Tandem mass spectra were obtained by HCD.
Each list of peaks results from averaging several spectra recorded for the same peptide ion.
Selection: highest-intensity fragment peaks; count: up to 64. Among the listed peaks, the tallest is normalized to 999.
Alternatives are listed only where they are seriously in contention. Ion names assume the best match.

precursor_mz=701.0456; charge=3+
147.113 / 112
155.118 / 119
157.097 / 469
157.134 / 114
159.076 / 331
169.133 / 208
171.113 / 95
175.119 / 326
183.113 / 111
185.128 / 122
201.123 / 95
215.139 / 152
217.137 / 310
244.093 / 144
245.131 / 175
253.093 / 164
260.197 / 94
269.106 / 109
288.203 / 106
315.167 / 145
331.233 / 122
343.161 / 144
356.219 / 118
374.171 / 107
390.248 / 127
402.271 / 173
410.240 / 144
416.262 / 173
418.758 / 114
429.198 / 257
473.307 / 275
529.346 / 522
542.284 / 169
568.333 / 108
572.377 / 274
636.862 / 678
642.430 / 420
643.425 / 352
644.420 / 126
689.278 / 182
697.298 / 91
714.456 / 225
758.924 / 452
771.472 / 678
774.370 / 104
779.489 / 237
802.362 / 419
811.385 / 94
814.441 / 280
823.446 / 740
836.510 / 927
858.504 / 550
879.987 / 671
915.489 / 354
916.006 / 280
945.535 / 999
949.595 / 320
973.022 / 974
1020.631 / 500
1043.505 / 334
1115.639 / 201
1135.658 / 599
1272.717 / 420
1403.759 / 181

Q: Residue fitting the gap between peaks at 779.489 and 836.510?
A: The observed gap, 57.021, agrees with the residue mass of glycine (G), 57.021.

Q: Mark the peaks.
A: y1+ 175.119 | y2+ 288.203 | y3+ 416.262 | y4+ 529.346 | y5+ 642.430 | y6+ 779.489 | y6++ 390.248 | y7+ 836.510 | y7++ 418.758 | y8+ 949.595 | y9+ 1020.631 | y10+ 1135.658 | y10++ 568.333 | y11+ 1272.717 | y11++ 636.862 | y12+ 1403.759 | y13++ 758.924 | y14++ 823.446 | y15++ 879.987 | y17++ 973.022 | b2+ 157.097 | b4+ 343.161 | y14-H2O++ 814.441 | a4+ 315.167 | int AI-CO 157.134 | int IG 171.113 | int AI 185.128 | int LM-CO 217.137 | int LM 245.131 | int HD 253.093 | int MH 269.106 | int IEL 356.219 | int ELM 374.171 | int N[+0.9840]AIE 429.198 | y5+ isotope 643.425 | y5+ 2nd isotope 644.420

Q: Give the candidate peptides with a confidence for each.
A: GVN[+0.9840]AIELMHDAIGHILQLR
P(correct): 0.99

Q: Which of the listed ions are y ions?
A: y1, y2, y3, y4, y5, y6, y7, y8, y9, y10, y11, y12, y13, y14, y15 and y17.

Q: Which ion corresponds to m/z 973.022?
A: The ion y17++ gives the peak at m/z 973.022; it corresponds to the last 17 residues (NAIELMHDAIGHILQLR), charge 2+.